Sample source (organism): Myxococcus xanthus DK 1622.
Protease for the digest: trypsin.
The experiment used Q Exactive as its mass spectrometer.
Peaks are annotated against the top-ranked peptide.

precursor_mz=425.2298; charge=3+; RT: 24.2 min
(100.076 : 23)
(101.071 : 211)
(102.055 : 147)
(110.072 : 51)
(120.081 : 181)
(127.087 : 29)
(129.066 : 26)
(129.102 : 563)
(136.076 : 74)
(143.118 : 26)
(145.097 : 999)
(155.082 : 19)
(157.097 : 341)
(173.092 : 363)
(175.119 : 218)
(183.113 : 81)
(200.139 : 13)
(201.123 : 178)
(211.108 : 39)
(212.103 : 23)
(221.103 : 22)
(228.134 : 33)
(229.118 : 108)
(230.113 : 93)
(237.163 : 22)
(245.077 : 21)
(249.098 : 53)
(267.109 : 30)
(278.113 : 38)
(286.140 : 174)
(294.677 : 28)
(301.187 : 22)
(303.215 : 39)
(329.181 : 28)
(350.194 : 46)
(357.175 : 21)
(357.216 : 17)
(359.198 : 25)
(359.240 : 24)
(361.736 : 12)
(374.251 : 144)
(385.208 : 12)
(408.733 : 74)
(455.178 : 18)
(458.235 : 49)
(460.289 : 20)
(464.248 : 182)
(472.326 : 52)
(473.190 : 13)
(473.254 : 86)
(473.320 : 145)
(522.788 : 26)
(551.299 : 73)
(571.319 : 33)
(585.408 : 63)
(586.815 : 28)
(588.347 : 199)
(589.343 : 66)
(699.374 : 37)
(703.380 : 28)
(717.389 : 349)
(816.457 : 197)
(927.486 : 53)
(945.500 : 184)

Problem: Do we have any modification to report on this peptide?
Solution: Negative.

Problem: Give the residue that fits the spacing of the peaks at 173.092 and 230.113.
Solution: The gap equals 57.021 and corresponds to glycine (G), which has a residue mass of 57.021.

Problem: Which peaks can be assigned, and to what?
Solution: 101.071 (int(AG-CO)), 102.055 (Imm-E), 129.066 (int(AG)), 129.102 (int(GV-CO)), 145.097 (a2), 155.082 (b2-H2O), 157.097 (int(GV)), 173.092 (b2), 175.119 (y1), 200.139 (int(AK)), 201.123 (int(VE-CO)), 211.108 (int(VE-H2O)), 212.103 (b3-H2O), 228.134 (int(AGV)), 229.118 (int(VE)), 230.113 (b3), 237.163 (y4(2+)), 245.077 (int(ED)), 286.140 (int(GVE)), 294.677 (y5(2+)), 301.187 (a4), 303.215 (y2), 329.181 (b4), 350.194 (y6-H2O(2+)), 357.175 (int(AGVE)), 359.198 (y6(2+)), 374.251 (y3), 385.208 (int(GVEV)), 408.733 (y7(2+)), 464.248 (y8-H2O(2+)), 473.190 (int(EVED)), 473.254 (y8(2+)), 473.320 (y4), 522.788 (y9(2+)), 551.299 (y10(2+)), 571.319 (y5-NH3), 586.815 (y11(2+)), 588.347 (y5), 699.374 (y6-H2O), 717.389 (y6), 816.457 (y7), 927.486 (y8-H2O), 945.500 (y8)

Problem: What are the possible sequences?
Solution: TAGVEVEDVAKR
Match confidence: firm, 99%

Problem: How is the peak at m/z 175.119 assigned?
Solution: What appears at m/z 175.119 is y1, namely the last residue (R), charge 1+.

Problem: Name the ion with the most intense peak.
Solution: The peak at m/z 145.097 is a2: the first 2 residues (TA), charge 1+, minus CO.

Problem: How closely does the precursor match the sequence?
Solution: The error is +0.1 ppm relative to the theoretical m/z of 425.2297.